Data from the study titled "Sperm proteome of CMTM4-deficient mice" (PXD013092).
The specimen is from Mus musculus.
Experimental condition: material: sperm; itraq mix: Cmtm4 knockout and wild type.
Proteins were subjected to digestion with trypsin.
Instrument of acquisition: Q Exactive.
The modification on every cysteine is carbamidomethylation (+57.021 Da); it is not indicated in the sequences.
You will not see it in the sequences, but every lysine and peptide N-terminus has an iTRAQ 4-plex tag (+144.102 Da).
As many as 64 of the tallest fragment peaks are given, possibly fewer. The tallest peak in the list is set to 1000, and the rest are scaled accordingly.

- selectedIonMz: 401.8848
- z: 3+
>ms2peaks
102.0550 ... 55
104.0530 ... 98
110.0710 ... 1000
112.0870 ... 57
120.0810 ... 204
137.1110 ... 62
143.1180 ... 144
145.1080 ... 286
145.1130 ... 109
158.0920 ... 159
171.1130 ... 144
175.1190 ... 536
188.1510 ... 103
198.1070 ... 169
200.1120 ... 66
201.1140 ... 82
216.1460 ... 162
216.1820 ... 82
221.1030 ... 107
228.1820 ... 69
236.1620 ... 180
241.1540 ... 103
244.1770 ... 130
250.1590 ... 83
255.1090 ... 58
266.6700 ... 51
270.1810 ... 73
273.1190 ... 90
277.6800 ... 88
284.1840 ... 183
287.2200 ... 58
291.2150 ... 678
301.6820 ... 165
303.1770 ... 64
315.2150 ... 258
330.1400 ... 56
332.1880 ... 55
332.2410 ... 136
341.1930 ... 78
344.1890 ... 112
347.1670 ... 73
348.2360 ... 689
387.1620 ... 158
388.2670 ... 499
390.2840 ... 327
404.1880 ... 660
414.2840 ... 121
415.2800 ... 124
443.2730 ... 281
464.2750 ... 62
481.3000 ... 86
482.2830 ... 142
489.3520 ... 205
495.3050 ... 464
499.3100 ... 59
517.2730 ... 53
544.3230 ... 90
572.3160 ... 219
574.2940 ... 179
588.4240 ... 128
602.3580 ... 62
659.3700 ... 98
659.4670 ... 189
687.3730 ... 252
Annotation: 175.1190: y1 +R; 347.1670: y3 +GD; 404.1880: y4 +G; 517.2730: y5 +I; 574.2940: y6 +G; 499.3100: b3 +RPT; 250.1590: b3²⁺; 687.3730: b5 +MG; 344.1890: b5²⁺; 158.0920: y1-NH3; 273.1190: y2-NH3; 330.1400: y3-NH3; 387.1620: y4-NH3; 481.3000: b3-H2O; 482.2830: b3-NH3; 241.1540: b3-H2O²⁺; 104.0530: imm. M; 112.0870: imm. R-NH3; 145.1080: cleaved tag
Assignment: RPTMGIGGDR
Match confidence: 0.99
Mods: only the fixed ones
Calculated mass: 1202.6312 Da
Mass error: +1.2 ppm
Explained intensity: 28%
Cleavages seen: 6 of 9
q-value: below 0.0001
Source protein: EF-hand domain-containing protein 1 (Efhc1, Q9D9T8)
Location: 42-51
Organism: Mus musculus
Neutral mass: 1202.633 Da
Order not fixed by the main ion series: R1-T3, G8-D9